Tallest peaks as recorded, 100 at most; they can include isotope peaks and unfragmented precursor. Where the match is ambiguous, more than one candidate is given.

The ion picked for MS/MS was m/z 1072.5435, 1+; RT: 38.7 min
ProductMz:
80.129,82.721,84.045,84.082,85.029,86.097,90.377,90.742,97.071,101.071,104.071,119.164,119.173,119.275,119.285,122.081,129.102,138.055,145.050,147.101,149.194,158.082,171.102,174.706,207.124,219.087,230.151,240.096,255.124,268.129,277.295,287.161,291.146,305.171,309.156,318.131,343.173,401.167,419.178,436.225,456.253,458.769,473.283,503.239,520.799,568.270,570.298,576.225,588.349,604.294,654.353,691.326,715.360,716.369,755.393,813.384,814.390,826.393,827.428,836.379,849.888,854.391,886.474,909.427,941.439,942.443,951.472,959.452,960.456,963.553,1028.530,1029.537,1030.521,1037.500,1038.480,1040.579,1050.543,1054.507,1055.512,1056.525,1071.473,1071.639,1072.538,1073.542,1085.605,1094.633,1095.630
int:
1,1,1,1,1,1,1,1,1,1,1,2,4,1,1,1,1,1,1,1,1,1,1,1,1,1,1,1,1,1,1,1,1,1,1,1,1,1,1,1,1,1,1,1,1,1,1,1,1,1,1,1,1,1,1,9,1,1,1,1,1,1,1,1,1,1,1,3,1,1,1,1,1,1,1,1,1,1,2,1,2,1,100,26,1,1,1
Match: GERLNQDQL (prob. 0.98)
PTMs: none
Formula: C43H73N15O17
Mass error: +5.0 ppm
Explained intensity: 80%
Bond coverage: 6 of 8
Taxon: Homo sapiens
Measured neutral mass: 1071.536 Da
Assigned peaks: 84.05: imm(E-H2O), 86.10: imm(L/I), 101.07: imm(Q), 343.17: b_3, 456.25: b_4, 503.24: y_4, 570.30: b_5, 813.38: b_7, 814.39: b_7 13C, 886.47: y_7, 941.44: b_8, 942.44: b_8 13C, 1055.51: p-NH3, 1056.53: p-NH3 13C, 1072.54: p, 1073.54: p 13C
Looks chimeric with: SETTKGSYSL, charge 1, m/z 1072.52; its peaks: 318.13: b_3, 419.18: b_4, 604.29: b_6, 691.33: b_7, 755.39: y_7, 854.39: b_8

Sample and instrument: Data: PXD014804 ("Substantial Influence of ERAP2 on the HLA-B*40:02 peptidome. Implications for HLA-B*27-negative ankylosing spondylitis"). Sampled organism(s): Homo sapiens. The sample: strain: HMy2.C1R transfected with HLA-B*40:02; material: B lymphoblastoid cells; extract: HLA class I-bound peptides (W6/32 immunoaffinity, acid elution). The samples were not digested with a protease. Instrument used: Q Exactive. Fragmentation used: HCD.